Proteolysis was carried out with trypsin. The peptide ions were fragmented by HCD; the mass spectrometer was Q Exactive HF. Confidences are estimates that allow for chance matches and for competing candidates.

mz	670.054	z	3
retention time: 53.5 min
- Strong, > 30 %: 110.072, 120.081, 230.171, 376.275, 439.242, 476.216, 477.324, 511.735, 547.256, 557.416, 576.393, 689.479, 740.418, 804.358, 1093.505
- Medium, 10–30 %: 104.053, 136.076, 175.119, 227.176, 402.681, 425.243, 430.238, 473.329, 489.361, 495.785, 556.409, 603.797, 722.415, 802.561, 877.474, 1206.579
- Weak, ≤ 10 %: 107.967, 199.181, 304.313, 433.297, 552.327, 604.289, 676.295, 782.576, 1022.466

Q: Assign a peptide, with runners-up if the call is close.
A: [TMT6plex]-N[Deamidated]DSEQFAALLLVTK[TMT6plex]
Posterior probability: 95%

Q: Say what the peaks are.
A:
immonium F: 120.081
int(LL-CO): 199.181
int(LL): 227.176
tag ion: 230.171
y1: 376.275
int(EQFA): 476.216
y2: 477.324
b3: 547.256
y3: 576.393
b4: 676.295
y4: 689.479
y5: 802.561
b5: 804.358
b7: 1022.466
b8: 1093.505
b9: 1206.579

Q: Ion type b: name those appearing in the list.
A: b3, b4, b5, b7, b8 and b9.

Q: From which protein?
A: Neurochondrin (Ncdn, O35095), residues 48 to 61.